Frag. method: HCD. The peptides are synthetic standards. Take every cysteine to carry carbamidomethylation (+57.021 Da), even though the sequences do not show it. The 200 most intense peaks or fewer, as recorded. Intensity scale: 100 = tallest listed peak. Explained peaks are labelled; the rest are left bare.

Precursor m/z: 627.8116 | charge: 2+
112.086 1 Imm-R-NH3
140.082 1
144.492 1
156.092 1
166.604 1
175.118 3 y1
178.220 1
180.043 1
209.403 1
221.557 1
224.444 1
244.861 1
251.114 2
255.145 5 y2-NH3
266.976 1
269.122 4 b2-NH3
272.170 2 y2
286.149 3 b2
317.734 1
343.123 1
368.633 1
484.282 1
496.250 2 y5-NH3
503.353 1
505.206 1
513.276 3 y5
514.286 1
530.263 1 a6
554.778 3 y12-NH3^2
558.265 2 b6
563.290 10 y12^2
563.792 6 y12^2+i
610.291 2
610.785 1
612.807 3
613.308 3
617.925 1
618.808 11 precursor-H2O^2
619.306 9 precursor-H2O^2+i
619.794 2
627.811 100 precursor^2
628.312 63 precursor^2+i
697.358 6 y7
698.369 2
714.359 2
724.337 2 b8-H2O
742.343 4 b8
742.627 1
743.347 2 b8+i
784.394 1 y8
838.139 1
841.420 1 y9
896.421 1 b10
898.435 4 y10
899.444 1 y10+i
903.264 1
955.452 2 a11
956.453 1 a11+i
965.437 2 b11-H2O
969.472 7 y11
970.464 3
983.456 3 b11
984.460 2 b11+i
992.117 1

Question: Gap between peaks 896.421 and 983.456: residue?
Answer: Delta = 87.035; match: serine (S) (residue mass 87.032).

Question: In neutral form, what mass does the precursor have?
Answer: (m/z − 1.00728) × 2 = 1253.609 Da.

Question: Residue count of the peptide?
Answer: The peptide has 13 residues.

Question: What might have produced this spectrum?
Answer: ERAGGSPSPGSPR 99%

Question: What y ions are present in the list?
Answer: y1, y2, y5, y7, y8, y9, y10, y11 and y12.

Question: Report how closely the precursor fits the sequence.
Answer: By calculation the m/z is 627.8129, which means an error of -2.1 ppm.

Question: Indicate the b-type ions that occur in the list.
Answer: b2, b6, b8, b10 and b11.